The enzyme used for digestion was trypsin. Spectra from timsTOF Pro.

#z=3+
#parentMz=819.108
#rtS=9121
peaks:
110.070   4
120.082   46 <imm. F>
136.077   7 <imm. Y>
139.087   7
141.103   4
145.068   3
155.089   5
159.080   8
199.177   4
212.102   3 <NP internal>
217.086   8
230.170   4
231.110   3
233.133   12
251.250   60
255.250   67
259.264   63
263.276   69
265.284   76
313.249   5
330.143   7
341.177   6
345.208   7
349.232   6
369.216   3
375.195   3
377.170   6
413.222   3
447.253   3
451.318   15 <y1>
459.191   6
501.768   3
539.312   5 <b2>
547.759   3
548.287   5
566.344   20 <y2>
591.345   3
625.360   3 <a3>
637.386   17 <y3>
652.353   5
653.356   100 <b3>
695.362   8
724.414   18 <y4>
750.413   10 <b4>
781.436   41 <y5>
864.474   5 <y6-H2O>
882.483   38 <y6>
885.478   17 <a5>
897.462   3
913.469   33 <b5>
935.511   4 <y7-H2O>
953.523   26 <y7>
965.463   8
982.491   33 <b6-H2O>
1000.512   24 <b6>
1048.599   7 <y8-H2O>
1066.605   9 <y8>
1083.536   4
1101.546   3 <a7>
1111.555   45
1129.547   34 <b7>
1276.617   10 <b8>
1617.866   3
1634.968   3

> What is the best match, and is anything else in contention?
* (+304.21)-SFNPYSEFILATGSADK(+304.21) | 99%

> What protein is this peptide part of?
Histone-binding protein RBBP4 (I79_006900, G3H937), residues 393 to 409 (other genes whose proteins hold it: 5).

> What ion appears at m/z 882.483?
m/z 882.483 is due to y6, that is, the last 6 residues (TGSADK), charge 1+.

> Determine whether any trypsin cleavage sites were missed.
There are none.